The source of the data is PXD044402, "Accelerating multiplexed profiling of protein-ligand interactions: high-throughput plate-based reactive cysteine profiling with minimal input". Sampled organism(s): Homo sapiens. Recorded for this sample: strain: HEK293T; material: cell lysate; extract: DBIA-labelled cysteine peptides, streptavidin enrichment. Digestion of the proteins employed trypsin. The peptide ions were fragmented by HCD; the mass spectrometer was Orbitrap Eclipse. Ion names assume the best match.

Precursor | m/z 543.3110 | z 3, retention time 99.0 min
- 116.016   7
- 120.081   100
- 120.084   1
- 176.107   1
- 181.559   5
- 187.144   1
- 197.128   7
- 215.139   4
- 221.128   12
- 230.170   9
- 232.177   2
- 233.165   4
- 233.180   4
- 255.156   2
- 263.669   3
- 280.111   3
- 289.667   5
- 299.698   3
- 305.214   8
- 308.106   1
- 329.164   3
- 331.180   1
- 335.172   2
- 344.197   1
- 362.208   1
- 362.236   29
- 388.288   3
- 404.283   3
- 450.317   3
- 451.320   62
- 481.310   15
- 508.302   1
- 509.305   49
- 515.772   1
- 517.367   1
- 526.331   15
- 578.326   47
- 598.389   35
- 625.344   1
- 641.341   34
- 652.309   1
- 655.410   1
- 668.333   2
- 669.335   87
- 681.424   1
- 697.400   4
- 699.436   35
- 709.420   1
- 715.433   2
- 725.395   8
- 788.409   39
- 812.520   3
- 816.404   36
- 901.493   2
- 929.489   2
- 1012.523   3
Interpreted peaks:
- y1, 451.320
- y2, 598.389
- y2 2+, 299.698
- y3, 699.436
- y4, 812.520
- b1, 362.236
- b2, 509.305
- b3, 669.335
- b4, 816.404
- b5, 929.489
- y3-H2O, 681.424
- b6-H2O, 1012.523
- a2, 481.310
- a3, 641.341
- a4, 788.409
- a5, 901.493
- int(IT-CO), 187.144
- int(IT-H2O), 197.128
- int(IT), 215.139
- int(FC[Carbamidomethyl]-CO), 280.111
- int(FC[Carbamidomethyl]), 308.106
- int(FIT-H2O), 344.197
- int(FIT), 362.208
- F immonium, 120.081
- whole tag, 305.214
Interpretation: [TMTpro]-GFC[Carbamidomethyl]FITFK[TMTpro]
Match probability: 99%
Other candidates: nothing close
Mods: a TMTpro tag on the N-terminus, carbamidomethylation on C3 and a TMTpro tag on K8 | Calculated monoisotopic mass: 1626.9089 Da | Intensity explained: 78% | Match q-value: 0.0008 | From protein: Heterogeneous nuclear ribonucleoprotein D0 (HNRNPD, Q14103) | Location: 224-231 | Species: Homo sapiens | Order not fixed by the main ion series: none